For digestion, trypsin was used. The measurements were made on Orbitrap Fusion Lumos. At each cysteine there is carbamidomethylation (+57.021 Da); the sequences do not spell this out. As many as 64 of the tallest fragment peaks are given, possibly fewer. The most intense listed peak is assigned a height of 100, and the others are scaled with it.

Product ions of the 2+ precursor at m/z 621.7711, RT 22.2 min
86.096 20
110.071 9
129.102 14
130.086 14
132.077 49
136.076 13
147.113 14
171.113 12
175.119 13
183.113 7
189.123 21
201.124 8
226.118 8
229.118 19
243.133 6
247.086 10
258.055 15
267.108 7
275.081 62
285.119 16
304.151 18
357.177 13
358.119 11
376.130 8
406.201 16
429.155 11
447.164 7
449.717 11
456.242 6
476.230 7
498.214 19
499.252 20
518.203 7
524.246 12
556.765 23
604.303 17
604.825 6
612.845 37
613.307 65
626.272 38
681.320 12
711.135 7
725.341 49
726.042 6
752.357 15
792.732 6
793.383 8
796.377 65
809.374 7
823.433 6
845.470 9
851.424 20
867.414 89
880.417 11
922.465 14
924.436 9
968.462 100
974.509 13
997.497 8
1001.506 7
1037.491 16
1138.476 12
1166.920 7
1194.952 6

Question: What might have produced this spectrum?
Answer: NCTAAVQCYR - 99%

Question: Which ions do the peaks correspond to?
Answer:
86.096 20 ?
110.071 9 ?
129.102 14 ?
130.086 14 ?
132.077 49 ?
136.076 13 imm. Y
147.113 14 ?
171.113 12 internal-AV
175.119 13 y1
183.113 7 ?
189.123 21 ?
201.124 8 ?
226.118 8 ?
229.118 19 ?
243.133 6 ?
247.086 10 a2
258.055 15 b2-NH3
267.108 7 ?
275.081 62 b2
285.119 16 ?
304.151 18 ?
357.177 13 ?
358.119 11 b3-H2O
376.130 8 b3
406.201 16 ?
429.155 11 b4-H2O
447.164 7 b4
449.717 11 ?
456.242 6 ?
476.230 7 ?
498.214 19 y3
499.252 20 ?
518.203 7 b5
524.246 12 ?
556.765 23 ?
604.303 17 ?
604.825 6 ?
612.845 37 ?
613.307 65 ?
626.272 38 y4
681.320 12 ?
711.135 7 ?
725.341 49 y5
726.042 6 ?
752.357 15 ?
792.732 6 ?
793.383 8 ?
796.377 65 y6
809.374 7 ?
823.433 6 ?
845.470 9 ?
851.424 20 ?
867.414 89 y7
880.417 11 ?
922.465 14 ?
924.436 9 ?
968.462 100 y8
974.509 13 ?
997.497 8 ?
1001.506 7 ?
1037.491 16 ?
1138.476 12 ?
1166.920 7 ?
1194.952 6 ?

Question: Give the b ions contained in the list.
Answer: b2, b3, b4 and b5.

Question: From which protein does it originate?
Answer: succinate dehydrogenase (sdhA, A0A0S3UKA6), residues 245 to 254.

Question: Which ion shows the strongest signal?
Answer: The ion y8 gives the peak at m/z 968.462; it corresponds to the last 8 residues (TAAVQCYR), charge 1+.

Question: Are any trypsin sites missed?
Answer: No, none.